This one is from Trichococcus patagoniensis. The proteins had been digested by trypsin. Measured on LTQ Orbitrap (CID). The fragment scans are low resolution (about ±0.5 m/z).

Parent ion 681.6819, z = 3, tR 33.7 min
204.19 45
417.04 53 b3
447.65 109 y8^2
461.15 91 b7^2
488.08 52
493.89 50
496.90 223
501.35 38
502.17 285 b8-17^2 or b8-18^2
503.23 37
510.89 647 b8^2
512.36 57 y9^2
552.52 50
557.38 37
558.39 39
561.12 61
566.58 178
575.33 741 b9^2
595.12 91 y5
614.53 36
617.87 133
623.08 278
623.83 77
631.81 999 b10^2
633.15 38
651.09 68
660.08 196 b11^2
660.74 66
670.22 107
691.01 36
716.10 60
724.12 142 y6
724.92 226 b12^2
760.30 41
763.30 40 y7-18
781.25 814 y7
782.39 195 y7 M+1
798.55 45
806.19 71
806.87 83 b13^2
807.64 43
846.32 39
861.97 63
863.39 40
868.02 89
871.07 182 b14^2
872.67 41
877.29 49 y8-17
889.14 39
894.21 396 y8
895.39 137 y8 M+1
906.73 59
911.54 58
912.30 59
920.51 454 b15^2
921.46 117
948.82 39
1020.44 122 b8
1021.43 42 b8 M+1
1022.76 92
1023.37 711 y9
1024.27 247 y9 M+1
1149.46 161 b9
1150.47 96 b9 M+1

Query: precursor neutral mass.
2042.024 Da, from (m/z − 1.00728) × 3.

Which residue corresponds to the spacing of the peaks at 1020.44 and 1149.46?
Measured gap 129.02 versus residue mass 129.04: a match to glutamate (E).

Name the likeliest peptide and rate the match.
1. FIREFNNVELGEYEVGK, probability 99%

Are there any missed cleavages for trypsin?
Yes: after R3 (1 in all).

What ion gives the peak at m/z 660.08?
At m/z 660.08 the ion is b11^2, which denotes the first 11 residues (FIREFNNVELG), charge 2+.

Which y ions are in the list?
y5, y6, y7, y8 and y9.